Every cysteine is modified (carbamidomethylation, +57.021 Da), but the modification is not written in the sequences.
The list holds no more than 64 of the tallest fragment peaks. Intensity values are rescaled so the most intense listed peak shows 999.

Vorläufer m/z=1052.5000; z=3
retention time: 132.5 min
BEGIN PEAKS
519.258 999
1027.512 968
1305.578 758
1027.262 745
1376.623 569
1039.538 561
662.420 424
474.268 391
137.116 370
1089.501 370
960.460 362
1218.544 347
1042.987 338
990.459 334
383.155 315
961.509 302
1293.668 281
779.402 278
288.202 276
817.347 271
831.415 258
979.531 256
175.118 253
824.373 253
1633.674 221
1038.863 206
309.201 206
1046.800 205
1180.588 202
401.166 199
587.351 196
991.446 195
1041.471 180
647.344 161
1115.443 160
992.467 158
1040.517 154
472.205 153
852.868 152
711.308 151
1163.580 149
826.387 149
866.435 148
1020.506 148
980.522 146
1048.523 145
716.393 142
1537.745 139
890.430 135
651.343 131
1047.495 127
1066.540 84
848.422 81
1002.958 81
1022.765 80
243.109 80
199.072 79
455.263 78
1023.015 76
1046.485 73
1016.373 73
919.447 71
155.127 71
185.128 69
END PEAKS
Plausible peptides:
#1 IAESHLQSISNLN[+0.9840]ENQASEEEDELGELR	tentative
#2 IAESHLQSISNLNENQASEEEDELGELR selected as M+1	speculative
Protein: Protein phosphatase 1 regulatory subunit 1B (PPP1R1B, Q9UD71) | Protein positions: 85-112 | Taxon: Homo sapiens
Matched peaks for the first candidate:
y11	1305.578
y12	1376.623
y4	474.268
y9	1089.501
y8	960.460
y10	1218.544
b9-H2O	961.509
b12	1293.668
b7	779.402
y2	288.202
y7	831.415
b9	979.531
y1	175.118
prec-NH3^3	1046.800
b11	1180.588
y5	587.351
b12^2	647.344
int(NLN[+0.9840]E)	472.205
b11-NH3	1163.580
b15^2	826.387
b8	866.435
y6	716.393
b14	1537.745
b16^2	890.430
b6	651.343
b10	1066.540
b8-H2O	848.422
int(NQ)	243.109
prec-H2O^3	1046.485
b2	185.128

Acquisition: The sample was prepared from Homo sapiens. The sample was digested using trypsin. Tandem mass spectra were obtained by HCD.